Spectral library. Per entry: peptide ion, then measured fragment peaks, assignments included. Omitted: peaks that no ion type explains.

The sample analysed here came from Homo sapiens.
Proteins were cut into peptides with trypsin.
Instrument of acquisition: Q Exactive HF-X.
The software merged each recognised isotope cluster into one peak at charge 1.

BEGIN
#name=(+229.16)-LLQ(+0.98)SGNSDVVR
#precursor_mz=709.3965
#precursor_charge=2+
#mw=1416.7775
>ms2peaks
112.087; 3 imm R-NH3
158.092; 3 y1-NH3
175.119; 40 y1
230.170; 100 cleaved tag
257.161; 6 y2-NH3
274.188; 4 y2
315.259; 17 a1
343.254; 24 b1
373.256; 30 y3
428.344; 2 a2
456.339; 8 b2
471.256; 2 y4-NH3
557.387; 2 a3
585.381; 13 b3
672.417; 2 b4
700.392; 5 precursor-H2O^2
729.436; 4 b5
746.381; 4 y7
833.410; 12 y8
843.479; 4 b6
962.454; 9 y9
1028.510; 4 b8-NH3
1045.538; 34 b8
1075.538; 18 y10
1144.608; 9 b9
1243.673; 2 b10
END
Match probability: 0.99

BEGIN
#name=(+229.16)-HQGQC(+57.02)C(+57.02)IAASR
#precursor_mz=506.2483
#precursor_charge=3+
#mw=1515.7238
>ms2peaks
101.071; 33 imm Q
110.071; 6 imm H
112.087; 6 imm R-NH3
115.087; 5 int(AA-CO)
133.043; 50 imm C(cam)
143.081; 3 int(AA)
158.092; 19 y1-NH3
175.119; 55 y1
184.118; 11 b1^2
185.128; 5 int(IA)
186.087; 13 int(QG)
230.113; 3 int(AAS)
230.170; 46 cleaved tag
245.125; 26 y2-NH3
248.148; 30 b2^2
262.151; 14 y2
268.145; 8 b3-NH3^2
274.122; 6 int(C(+57.02)I)
316.162; 10 y3-NH3
321.069; 12 int(C(+57.02)C(+57.02))
333.188; 32 y3
339.234; 20 a1
345.159; 8 int(C(+57.02)IA)
367.229; 99 b1
386.214; 6 y4-H2O
387.199; 8 y4-NH3
474.213; 4 y8-H2O^2
492.205; 4 b6-NH3^2
495.288; 33 b2
517.309; 69 y5
535.283; 3 b3-NH3
552.309; 100 b3
652.373; 45 a4
659.335; 3 y6-H2O
660.315; 4 y6-NH3
663.341; 17 b4-NH3
677.340; 55 y6
680.368; 90 b4
812.402; 22 a5
823.371; 13 b5-NH3
837.371; 45 y7
840.399; 27 b5
948.404; 3 y8-NH3
965.429; 3 y8
972.434; 13 a6
1000.428; 4 b6
1005.422; 4 y9-NH3
1022.450; 8 y9
END
Match probability: 0.99

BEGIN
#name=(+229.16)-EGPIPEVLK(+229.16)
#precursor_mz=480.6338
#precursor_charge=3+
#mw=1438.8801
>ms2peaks
102.055; 8 imm E
230.170; 50 cleaved tag
326.171; 9 int(PEV)
331.218; 5 a1
359.212; 16 b1
376.276; 86 y1
388.239; 3 a2
416.234; 62 b2
489.360; 100 y2
513.287; 22 b3
588.428; 35 y3
598.376; 59 a4
626.371; 59 b4
699.460; 7 y4-H2O
717.471; 19 y4
814.524; 13 y5
824.471; 6 a6
852.467; 16 b6
END
Match probability: 0.99

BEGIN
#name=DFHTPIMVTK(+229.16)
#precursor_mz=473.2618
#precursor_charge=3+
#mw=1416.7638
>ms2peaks
104.053; 18 imm M
110.071; 33 imm H
120.081; 7 imm F
230.170; 100 cleaved tag
235.107; 3 a2
376.276; 90 y1
382.151; 8 b3-H2O
386.182; 3 int(FHT)
400.161; 20 b3
477.323; 64 y2
483.198; 3 b4-H2O
501.209; 27 b4
558.383; 2 y3-H2O
570.267; 5 a5
576.392; 21 y3
580.250; 2 b5-H2O
598.262; 2 b5
693.334; 4 b6-H2O
707.431; 4 y4
711.346; 12 b6
END
Match probability: 0.99